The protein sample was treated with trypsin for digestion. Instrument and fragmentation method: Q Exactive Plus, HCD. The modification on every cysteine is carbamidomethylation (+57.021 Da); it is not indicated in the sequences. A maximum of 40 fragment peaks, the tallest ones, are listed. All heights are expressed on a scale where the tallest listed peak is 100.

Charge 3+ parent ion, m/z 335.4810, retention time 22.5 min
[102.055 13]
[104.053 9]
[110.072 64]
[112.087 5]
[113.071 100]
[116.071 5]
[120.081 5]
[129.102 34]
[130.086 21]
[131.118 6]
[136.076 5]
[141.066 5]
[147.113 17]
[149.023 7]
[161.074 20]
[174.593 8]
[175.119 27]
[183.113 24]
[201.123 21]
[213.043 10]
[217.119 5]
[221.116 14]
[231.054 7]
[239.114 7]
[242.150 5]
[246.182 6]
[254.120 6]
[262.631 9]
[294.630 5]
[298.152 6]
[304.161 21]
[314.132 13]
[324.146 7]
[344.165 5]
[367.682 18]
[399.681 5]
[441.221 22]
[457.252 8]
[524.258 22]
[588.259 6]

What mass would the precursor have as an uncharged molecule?
1003.421 Da; that is (m/z − 1.00728) times 3.

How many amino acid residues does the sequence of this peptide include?
Residue count: 8.

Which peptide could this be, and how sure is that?
- GMEVM[+15.9949]HER	near certain

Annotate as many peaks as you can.
175.119 = y1; 304.161 = y2; 441.221 = y3; 221.116 = y3(2+); 588.259 = y4; 294.630 = y4(2+); 344.165 = y5(2+); 524.258 = y4-64; 262.631 = y4-64(2+); 399.681 = y6-18(2+); 161.074 = a2; 102.055 = E immonium; 104.053 = M immonium; 110.072 = H immonium; 112.087 = R-17 immonium

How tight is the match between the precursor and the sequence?
The m/z should be 335.4811 in theory, so the error is -0.4 ppm.

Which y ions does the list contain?
y1, y2, y3, y4 and y5.